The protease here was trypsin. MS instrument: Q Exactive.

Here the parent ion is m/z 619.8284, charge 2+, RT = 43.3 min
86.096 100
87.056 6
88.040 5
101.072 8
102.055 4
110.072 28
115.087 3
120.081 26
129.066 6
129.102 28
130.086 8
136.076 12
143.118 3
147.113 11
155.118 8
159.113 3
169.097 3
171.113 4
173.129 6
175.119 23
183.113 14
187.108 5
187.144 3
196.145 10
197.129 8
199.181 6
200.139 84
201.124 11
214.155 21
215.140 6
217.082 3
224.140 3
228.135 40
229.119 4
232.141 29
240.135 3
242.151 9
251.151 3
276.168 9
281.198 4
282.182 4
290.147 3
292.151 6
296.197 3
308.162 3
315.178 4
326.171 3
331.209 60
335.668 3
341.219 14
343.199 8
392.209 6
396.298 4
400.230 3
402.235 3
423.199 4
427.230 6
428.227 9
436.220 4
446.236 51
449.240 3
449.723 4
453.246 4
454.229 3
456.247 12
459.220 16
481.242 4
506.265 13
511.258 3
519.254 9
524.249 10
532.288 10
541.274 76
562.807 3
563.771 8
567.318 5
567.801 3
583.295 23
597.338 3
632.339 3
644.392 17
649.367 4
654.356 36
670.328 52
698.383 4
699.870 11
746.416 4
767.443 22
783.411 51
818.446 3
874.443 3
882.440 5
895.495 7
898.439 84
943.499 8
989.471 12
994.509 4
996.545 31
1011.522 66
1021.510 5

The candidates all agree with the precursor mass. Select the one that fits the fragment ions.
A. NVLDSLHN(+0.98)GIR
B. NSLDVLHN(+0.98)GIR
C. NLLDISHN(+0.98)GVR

NLLDISHN(+0.98)GVR, choice C.

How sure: near certain
Identified fragments: 175.119 -> y1, 331.209 -> y3, 446.236 -> y4, 583.295 -> y5, 292.151 -> y5 2+, 670.328 -> y6, 335.668 -> y6 2+, 783.411 -> y7, 392.209 -> y7 2+, 898.439 -> y8, 449.723 -> y8 2+, 1011.522 -> y9, 506.265 -> y9 2+, 562.807 -> y10 2+, 228.135 -> b2, 341.219 -> b3, 456.247 -> b4, 428.227 -> y4-H2O, 87.056 -> a1, 200.139 -> a2, 173.129 -> IS-CO internal, 183.113 -> IS-H2O internal, 201.124 -> IS internal, 229.119 -> LD internal, 86.096 -> L/I immonium, 88.040 -> D immonium, 110.072 -> H immonium